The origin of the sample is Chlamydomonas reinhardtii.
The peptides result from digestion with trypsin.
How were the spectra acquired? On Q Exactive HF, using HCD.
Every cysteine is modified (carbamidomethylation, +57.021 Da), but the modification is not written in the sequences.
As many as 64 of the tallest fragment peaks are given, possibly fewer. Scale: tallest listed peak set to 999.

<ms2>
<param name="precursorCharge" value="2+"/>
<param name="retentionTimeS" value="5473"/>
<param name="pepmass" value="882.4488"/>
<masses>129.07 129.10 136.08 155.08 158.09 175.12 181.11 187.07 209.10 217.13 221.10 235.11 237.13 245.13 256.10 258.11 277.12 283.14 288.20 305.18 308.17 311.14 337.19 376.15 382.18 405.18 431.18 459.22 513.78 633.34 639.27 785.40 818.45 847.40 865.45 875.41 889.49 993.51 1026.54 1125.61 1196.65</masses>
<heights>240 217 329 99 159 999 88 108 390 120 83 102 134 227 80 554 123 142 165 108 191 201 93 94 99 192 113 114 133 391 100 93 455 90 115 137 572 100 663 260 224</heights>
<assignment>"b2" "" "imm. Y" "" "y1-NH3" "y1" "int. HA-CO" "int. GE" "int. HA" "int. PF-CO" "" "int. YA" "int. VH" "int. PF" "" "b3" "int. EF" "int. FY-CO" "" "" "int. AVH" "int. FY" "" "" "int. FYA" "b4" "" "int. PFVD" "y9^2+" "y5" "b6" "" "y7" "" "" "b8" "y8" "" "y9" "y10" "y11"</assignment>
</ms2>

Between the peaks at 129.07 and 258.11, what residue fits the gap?
The distance between the peaks is 129.04, which fits the residue mass of glutamate (E), 129.04.

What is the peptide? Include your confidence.
AGEFYAVHAGKPFVDR
Est. probability: 99%

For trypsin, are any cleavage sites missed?
No.

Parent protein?
Nucleoside diphosphate kinase (CHLRE_12g558700v5, A8JGW5), residues 133 to 148.